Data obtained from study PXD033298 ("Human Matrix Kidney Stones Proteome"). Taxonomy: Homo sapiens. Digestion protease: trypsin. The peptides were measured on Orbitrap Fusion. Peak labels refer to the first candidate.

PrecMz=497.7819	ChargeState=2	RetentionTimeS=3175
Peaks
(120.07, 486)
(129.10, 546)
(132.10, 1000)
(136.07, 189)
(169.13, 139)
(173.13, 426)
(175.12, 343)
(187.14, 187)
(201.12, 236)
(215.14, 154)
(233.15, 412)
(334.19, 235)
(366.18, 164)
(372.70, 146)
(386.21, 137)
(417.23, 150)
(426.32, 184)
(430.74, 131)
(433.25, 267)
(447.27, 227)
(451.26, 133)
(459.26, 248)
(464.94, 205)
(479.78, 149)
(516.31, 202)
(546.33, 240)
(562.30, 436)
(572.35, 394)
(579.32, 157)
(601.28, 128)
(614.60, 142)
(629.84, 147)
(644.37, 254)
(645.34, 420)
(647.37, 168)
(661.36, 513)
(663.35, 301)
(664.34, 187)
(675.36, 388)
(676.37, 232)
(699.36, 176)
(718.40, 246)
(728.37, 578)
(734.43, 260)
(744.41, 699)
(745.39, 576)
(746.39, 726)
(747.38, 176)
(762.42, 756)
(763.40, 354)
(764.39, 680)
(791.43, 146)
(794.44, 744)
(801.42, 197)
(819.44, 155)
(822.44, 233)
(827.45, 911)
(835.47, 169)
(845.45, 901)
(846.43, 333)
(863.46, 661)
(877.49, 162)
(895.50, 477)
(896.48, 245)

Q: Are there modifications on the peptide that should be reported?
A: Modifications to report: none.

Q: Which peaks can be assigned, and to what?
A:
| m/z | ion |
|---|---|
| 132.10 | y1 |
| 233.15 | y2 |
| 562.30 | y5 |
| 699.36 | y6 |
| 895.50 | y8 |
| 433.25 | b4 |
| 546.33 | b5 |
| 661.36 | b6 |
| 762.42 | b7 |
| 863.46 | b8 |
| 215.14 | y2-H2O |
| 877.49 | y8-H2O |
| 744.41 | b7-H2O |
| 372.70 | b7-H2O++ |
| 845.45 | b8-H2O |
| 169.13 | a2 |
| 334.19 | int(PVH) |
| 366.18 | int(HLD) |
| 447.27 | int(PVHL) |

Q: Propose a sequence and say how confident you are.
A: VPVHLDTTI
ID confidence: 99%
Lower-ranked matches: none

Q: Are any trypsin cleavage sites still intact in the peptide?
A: It has none.

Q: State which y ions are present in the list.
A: y1, y2, y5, y6 and y8.